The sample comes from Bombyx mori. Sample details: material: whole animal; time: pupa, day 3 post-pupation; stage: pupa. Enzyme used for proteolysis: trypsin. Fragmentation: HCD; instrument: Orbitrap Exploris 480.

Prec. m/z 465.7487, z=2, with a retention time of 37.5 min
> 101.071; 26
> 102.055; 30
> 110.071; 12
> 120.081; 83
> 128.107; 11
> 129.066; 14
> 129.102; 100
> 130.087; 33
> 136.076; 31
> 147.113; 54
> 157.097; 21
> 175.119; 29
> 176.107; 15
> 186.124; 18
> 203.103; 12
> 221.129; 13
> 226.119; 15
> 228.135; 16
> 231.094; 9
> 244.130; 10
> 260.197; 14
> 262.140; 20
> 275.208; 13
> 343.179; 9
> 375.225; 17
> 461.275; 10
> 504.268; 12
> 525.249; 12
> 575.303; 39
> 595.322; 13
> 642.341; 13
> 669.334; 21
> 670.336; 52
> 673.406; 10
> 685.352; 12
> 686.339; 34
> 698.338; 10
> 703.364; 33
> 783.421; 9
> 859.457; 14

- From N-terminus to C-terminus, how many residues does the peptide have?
  9 residues long.

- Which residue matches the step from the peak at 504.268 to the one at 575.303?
  The residue mass of alanine (A) is 71.037, which matches the gap of 71.035.

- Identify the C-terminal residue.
  Lysine (K).

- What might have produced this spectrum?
  AGVQAELDK (prob. 99%)

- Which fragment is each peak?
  {"a2": 101.071, "imm. E": 102.055, "b2": 129.066, "y1-H2O": 129.102, "y1-NH3": 130.087, "y1": 147.113, "b3": 228.135, "y2-H2O": 244.130, "y2": 262.140, "y6-H2O²⁺": 343.179, "y3": 375.225, "y4": 504.268, "y5": 575.303, "y6-H2O": 685.352, "y6-NH3": 686.339, "y6": 703.364, "y8": 859.457}

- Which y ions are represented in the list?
  y1, y2, y3, y4, y5, y6 and y8.

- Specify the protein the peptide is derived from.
  Major facilitator superfamily (MFS) profile domain-containing protein (A0A8R2MAI1), residues 239 to 247 (other genes whose proteins hold it: 1).

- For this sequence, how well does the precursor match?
  Calc. m/z 465.7482, error +1.1 ppm.